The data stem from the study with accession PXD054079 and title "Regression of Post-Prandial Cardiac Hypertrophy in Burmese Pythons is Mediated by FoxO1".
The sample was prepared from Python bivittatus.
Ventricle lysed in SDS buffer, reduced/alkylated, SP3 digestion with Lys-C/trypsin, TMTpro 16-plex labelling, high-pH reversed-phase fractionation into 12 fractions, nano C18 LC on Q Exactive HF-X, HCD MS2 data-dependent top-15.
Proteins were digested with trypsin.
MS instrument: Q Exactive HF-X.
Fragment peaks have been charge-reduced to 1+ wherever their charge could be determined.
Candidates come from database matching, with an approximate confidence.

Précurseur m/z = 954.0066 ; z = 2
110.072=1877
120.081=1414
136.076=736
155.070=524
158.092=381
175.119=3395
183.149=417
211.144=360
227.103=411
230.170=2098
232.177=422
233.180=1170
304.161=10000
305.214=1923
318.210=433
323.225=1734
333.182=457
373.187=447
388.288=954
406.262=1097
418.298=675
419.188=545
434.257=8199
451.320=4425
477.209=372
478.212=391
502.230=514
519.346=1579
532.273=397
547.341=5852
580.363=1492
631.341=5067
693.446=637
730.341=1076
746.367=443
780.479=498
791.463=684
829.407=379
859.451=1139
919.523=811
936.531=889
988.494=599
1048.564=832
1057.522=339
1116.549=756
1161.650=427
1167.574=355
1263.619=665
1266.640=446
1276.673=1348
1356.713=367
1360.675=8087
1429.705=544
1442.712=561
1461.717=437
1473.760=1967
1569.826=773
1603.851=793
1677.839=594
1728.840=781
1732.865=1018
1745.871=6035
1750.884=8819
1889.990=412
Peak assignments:
* 175.119 = y1 +R
* 304.161 = y2 +E
* 419.188 = y3 +D
* 532.273 = y4 +L
* 631.341 = y5 +V
* 746.367 = y6 +D
* 859.451 = y7 +L
* 988.494 = y8 +E
* 1116.549 = y9 +Q
* 1263.619 = y10 +F
* 1360.675 = y11 +P
* 1473.760 = y12 +I
* 434.257 = b1 +(+304.21)-E
* 547.341 = b2 +I
* 791.463 = b4 +PF
* 919.523 = b5 +Q
* 1048.564 = b6 +E
* 1161.650 = b7 +L
* 1276.673 = b8 +D
* 1603.851 = b11 +VLD
* 158.092 = y1-NH3
* 406.262 = a1
* 519.346 = a2
* 183.149 = int(IP-CO)
* 211.144 = int(IP)
* 373.187 = int(PFQ)
* 502.230 = int(PFQE)
* 730.341 = int(PFQELD)
* 120.081 = imm F
* 305.214 = intact tag
Candidates, best first:
1. (+304.21)-EIPFQELDVLDER - 0.99
Theoretical neutral mass: 1906.0008 Da; Precursor error: -1.2 ppm; Protein match: UDP-glucose 4-epimerase (GALE, A0A9F5MTR6); Species: Python bivittatus; Precursor neutral mass: 1905.999 Da